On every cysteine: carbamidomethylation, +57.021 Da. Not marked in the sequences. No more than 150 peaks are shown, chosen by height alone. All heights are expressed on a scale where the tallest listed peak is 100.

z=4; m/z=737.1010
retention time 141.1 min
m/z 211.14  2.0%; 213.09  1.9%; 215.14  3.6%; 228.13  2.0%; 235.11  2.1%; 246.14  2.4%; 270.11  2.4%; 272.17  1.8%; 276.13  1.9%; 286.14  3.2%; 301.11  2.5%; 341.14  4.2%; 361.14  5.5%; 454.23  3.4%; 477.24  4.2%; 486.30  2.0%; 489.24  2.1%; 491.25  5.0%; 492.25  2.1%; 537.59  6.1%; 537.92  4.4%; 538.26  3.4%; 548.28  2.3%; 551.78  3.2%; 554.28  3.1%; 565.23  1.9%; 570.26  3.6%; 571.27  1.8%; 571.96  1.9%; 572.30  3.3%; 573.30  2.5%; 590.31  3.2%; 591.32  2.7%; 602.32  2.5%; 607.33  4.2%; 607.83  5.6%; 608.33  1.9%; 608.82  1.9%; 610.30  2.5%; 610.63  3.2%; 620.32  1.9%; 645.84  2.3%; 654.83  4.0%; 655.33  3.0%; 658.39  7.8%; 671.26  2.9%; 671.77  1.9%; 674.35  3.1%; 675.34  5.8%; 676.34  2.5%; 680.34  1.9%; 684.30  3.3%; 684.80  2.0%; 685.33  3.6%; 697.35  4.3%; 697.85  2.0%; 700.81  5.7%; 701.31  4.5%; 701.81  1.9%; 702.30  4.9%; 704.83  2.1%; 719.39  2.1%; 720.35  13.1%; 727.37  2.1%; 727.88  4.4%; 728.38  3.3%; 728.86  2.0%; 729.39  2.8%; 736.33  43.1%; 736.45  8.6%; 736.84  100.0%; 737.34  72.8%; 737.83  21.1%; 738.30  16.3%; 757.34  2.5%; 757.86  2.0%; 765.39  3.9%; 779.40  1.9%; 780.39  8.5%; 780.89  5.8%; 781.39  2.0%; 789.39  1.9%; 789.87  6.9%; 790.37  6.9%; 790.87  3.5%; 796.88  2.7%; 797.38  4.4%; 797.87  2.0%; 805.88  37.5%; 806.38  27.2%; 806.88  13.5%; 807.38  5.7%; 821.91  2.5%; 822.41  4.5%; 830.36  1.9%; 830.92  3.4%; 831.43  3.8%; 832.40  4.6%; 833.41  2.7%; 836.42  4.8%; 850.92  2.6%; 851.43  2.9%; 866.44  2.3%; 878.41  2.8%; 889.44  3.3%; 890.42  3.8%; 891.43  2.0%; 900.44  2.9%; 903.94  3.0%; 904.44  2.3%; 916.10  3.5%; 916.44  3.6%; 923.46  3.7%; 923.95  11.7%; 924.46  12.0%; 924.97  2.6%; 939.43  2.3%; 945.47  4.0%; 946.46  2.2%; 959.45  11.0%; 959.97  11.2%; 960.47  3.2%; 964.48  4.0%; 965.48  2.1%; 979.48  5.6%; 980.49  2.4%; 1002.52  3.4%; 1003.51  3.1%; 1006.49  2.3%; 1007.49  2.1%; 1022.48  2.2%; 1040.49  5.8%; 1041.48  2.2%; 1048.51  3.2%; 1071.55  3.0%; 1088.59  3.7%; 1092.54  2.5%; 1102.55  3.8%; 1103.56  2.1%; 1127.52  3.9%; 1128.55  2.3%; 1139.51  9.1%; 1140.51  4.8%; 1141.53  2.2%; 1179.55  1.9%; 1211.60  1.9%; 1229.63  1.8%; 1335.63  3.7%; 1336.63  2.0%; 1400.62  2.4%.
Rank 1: AELEASHLQCPVPLGSESPLQHNCSGK - 0.90
PTMs: only the fixed ones
Calculated monoisotopic mass: 2944.3807 Da
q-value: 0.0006
Precursor neutral mass: 2944.375 Da
Stretches of unproven order: A1-Q9, P11-V12, P13-L14, G15-E17, P19-L20, C24-K27
Fragment annotation: 565.23 (y5); 702.30 (y6); 830.36 (y7); 1040.49 (y9); 1127.52 (y10); 1400.62 (y13); 700.81 (y13(2+)); 805.88 (y15(2+)); 537.59 (y15(3+)); 903.94 (y17(2+)); 979.48 (b9); 1139.51 (b10); 570.26 (b10(2+)); 1335.63 (b12); 832.40 (b23(3+)); 1022.48 (y9-H2O); 796.88 (y15-H2O(2+)); 571.27 (internal PLGSES); 537.92 (y15(3+) iso1); 538.26 (y15(3+) iso2); 701.31 (y13(2+) iso1); 701.81 (y13(2+) iso2); 797.38 (y15-H2O(2+) iso1); 797.87 (y15-H2O(2+) iso2); 806.38 (y15(2+) iso1); 806.88 (y15(2+) iso2); 807.38 (y15(2+) iso3); 904.44 (y17(2+) iso1); 980.49 (b9 iso1); 1140.51 (b10 iso1); 1336.63 (b12 iso1)
Another precursor seems to contribute: AYFQQAYIDQAR [z=2] - 235.11 (b2); 489.24 (y4); 602.32 (y5); 765.39 (y6); 836.42 (y7); 964.48 (y8); 1092.54 (y9)

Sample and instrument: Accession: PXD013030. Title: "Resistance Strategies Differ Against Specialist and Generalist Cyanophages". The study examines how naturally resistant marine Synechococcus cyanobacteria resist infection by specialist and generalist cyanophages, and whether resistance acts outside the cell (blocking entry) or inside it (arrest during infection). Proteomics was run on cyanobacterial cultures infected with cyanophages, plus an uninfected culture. Sample details: organism: Synechococcus; treatment: cyanophage infection. enzyme=trypsin. Acquisition details: instrument Q Exactive, fragmentation HCD.